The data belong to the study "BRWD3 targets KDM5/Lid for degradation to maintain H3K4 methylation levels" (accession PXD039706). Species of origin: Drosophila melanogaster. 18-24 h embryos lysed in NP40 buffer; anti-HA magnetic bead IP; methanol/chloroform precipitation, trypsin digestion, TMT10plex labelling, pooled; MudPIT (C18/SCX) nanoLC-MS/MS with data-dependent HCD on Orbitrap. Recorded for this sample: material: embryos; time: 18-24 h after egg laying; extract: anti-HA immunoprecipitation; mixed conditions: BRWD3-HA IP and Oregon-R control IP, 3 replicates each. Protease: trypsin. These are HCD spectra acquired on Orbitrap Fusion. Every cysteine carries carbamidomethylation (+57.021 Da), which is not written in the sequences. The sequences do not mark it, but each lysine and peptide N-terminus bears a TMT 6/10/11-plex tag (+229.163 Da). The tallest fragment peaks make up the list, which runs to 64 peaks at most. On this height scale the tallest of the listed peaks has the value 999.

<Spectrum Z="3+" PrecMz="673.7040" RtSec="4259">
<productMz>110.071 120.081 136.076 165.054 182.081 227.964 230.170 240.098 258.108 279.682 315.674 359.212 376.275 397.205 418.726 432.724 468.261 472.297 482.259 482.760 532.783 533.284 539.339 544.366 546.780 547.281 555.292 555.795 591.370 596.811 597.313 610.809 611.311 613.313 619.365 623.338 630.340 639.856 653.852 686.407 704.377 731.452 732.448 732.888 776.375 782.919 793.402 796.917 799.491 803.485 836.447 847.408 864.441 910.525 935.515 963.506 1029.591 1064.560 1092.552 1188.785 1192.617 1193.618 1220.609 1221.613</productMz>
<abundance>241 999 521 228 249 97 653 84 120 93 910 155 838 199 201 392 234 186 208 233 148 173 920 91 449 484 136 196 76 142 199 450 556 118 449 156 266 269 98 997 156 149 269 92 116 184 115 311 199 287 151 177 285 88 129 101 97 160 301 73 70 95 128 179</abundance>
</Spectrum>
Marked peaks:
  120.08 immonium F
  136.08 immonium Y
  230.17 tag ion
  240.10 internal EQ-H2O
  258.11 internal EQ
  315.67 b3++
  376.28 y1
  397.21 b4++
  432.72 b5++
  482.26 b6++
  482.76 b6++ isotope
  539.34 y2
  546.78 b7++
  547.28 b7++ isotope
  610.81 b8++
  611.31 b8++ isotope
  613.31 b3-NH3
  630.34 b3
  686.41 y3
  776.38 b4-NH3
  793.40 b4
  799.49 y4
  836.45 a5
  847.41 b5-NH3
  864.44 b5
  910.53 y5-NH3
  935.52 a6
  963.51 b6
  1064.56 a7
  1092.55 b7
  1192.62 a8
  1193.62 a8 isotope
  1220.61 b8
  1221.61 b8 isotope
Candidate: REDYAVEQIFYK (very strong)
Modified residues: only the fixed ones
Elemental formula: C88[13C]8H145N19[15N]2O26
Calculated monoisotopic mass: 2018.0879 Da
Precursor mass error: +1.1 ppm
Explained intensity: 68%
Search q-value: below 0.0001
Order not fixed by the main ion series: R1-D3